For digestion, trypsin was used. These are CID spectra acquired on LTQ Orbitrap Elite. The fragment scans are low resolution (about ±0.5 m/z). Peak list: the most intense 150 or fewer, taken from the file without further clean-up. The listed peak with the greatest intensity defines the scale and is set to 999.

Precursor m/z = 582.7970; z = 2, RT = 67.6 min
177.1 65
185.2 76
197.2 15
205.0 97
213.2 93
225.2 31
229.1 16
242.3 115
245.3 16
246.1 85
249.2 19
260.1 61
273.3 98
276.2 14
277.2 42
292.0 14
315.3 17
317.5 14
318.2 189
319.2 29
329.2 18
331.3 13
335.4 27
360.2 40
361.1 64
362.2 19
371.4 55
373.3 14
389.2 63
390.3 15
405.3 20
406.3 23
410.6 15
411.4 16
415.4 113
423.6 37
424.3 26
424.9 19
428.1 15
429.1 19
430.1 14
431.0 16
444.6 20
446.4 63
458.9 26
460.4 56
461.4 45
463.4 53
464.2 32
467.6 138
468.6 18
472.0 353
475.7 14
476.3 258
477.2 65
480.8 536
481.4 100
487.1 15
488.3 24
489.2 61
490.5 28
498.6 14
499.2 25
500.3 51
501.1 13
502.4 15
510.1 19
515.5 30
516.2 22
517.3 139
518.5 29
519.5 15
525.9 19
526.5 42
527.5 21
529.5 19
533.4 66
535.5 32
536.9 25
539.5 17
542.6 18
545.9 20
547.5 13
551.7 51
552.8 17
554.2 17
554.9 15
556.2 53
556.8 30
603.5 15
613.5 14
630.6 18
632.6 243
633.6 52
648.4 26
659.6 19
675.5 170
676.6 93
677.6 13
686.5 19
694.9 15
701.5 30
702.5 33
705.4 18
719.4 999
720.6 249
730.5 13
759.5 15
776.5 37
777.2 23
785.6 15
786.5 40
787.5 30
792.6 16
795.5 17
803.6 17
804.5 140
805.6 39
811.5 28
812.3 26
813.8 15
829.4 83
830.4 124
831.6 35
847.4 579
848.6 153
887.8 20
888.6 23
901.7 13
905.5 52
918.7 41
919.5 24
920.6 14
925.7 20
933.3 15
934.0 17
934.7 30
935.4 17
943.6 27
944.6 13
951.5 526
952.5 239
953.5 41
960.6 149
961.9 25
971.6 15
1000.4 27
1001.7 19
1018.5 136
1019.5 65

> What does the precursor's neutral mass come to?
1163.579 Da = 2 × (m/z − 1.00728).

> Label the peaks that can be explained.
a2+ = 177.1 | b2+ = 205.0 | y2-H2O+ = 242.3 | b3+ = 318.2 | y3+ = 389.2 | y3+ isotope = 390.3 | y7-H2O++ = 415.4 | b4+ = 446.4 | y8-H2O++ = 472.0 | y8++ = 480.8 | y4-NH3+ = 500.3 | b5-NH3+ = 516.2 | y4+ = 517.3 | y4+ isotope = 518.5 | b5+ = 533.4 | b6+ = 648.4 | y6+ = 719.4 | y6+ isotope = 720.6 | b7+ = 776.5 | y7-H2O+ = 829.4 | y7-NH3+ = 830.4 | y7-NH3+ isotope = 831.6 | y7+ = 847.4 | y7+ isotope = 848.6 | b8+ = 905.5 | y8+ = 960.6 | b9+ = 1018.5 | b9+ isotope = 1019.5

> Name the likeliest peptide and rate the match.
GFLQSDQELK - 0.99

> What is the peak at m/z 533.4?
m/z 533.4 = b5+; the first 5 residues (GFLQS), charge 1+.

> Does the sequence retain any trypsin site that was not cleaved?
No, none.